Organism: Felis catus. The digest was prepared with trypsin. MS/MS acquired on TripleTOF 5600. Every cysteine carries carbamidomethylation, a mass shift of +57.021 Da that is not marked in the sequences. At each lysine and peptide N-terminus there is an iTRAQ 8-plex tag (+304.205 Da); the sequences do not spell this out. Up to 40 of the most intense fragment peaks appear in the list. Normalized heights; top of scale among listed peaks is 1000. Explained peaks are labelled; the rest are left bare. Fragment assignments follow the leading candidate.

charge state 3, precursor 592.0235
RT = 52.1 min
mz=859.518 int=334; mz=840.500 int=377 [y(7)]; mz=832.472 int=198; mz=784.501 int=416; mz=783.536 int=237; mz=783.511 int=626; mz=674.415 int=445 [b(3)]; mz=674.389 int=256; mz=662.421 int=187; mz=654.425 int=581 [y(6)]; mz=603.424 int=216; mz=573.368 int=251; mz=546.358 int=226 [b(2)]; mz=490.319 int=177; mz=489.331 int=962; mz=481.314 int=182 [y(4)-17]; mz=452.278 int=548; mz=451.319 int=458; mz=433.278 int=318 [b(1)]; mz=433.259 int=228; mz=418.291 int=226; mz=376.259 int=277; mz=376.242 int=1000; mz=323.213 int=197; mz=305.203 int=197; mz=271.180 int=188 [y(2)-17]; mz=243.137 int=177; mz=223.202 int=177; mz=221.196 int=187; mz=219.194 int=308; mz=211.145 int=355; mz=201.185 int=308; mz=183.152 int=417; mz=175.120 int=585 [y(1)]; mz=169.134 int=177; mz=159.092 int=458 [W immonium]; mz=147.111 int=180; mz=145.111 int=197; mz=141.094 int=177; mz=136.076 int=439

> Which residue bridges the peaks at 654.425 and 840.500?
A difference of 186.075 is observed; it matches tryptophan (W), residue mass 186.079.

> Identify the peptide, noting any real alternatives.
QLQFLWGVPLIR
Est. probability: 99%

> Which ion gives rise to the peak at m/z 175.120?
m/z 175.120, ion y(1), the last residue (R), charge 1+.

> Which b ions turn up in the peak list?
b1, b2 and b3.